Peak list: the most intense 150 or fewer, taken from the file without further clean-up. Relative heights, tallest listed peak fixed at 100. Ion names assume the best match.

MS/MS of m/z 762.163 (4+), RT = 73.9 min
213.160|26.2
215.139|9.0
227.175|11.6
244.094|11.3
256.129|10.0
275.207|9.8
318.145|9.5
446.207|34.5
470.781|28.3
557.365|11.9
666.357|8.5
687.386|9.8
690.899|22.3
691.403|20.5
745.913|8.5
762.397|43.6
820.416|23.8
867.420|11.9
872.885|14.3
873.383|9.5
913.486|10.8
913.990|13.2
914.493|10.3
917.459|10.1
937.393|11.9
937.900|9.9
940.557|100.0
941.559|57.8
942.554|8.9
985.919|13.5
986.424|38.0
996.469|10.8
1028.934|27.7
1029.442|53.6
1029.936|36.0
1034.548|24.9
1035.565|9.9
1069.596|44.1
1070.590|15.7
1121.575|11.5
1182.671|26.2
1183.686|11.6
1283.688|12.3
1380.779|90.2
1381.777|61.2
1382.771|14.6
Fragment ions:
940.557 → y8
1380.779 → y12
1381.777 → y12 isotope
941.559 → y8 isotope
1069.596 → y9
470.781 → y8^2+
1182.671 → y10
690.899 → y12^2+
691.403 → y12^2+ isotope
1070.590 → y9 isotope
1382.771 → y12 2nd isotope
913.990 → y16^2+ isotope
244.094 → internal NE
913.486 → y16^2+
914.493 → y16^2+ 2nd isotope
256.129 → b3-18
275.207 → y2
318.145 → internal PGY
215.139 → internal TI
942.554 → y8 2nd isotope
666.357 → internal PNNLQV
745.913 → y13-18^2+
Best candidate: VSSFNETTIKIPGYQPTIEPNNLQVKK (60%)
Measured neutral mass: 3044.623 Da

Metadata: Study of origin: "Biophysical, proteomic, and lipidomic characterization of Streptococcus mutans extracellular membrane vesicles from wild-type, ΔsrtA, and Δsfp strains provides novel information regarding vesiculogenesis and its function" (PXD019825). The sample under study is from Streptococcus mutans serotype C. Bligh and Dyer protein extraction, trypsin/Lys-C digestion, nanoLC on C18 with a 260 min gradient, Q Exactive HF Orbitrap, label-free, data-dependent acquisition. Sample conditions: material: cytoplasmic membrane; medium: Terleckyj defined medium; genotype: srtA deletion. Protease: trypsin. The spectra were recorded on Q Exactive HF.